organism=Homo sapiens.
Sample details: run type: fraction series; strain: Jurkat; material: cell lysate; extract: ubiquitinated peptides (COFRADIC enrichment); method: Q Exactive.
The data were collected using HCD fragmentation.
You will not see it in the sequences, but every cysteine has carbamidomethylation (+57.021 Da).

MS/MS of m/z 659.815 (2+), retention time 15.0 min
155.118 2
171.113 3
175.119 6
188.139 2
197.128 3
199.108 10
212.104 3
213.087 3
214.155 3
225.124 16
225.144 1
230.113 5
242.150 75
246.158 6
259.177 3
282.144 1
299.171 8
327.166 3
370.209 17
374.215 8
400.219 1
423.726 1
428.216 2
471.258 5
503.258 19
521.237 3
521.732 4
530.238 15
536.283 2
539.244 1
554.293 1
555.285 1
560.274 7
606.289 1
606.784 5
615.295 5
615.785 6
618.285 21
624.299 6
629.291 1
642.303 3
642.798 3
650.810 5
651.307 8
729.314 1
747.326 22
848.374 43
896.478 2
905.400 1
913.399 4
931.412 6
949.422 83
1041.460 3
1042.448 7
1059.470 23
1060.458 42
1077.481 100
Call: (ac)-AKQTTEDEQAR
Estimated confidence: fairly confident, 85%
Next best: AK(ac)QTTEDEQAR, doubtful, 15%
Formula: C52H87N17O23
Organism: Homo sapiens
Observed mass: 1317.615 Da
Peak labels (first sequence): y1 175.119, int QT-18 212.104, a2 214.155, b2-17 225.124, int QT 230.113, b2 242.150, y2 246.158, b3 370.209, y3 374.215, b4 471.258, y4 503.258, y9-18^2 530.238, y9^2 539.244, b5-18 554.293, y5 618.285, precursor-18^2 650.810, precursor-17^2 651.307, y6-18 729.314, y6 747.326, y7 848.374, y8-18 931.412, y8 949.422, y9-18 1059.470, y9-17 1060.458, y9 1077.481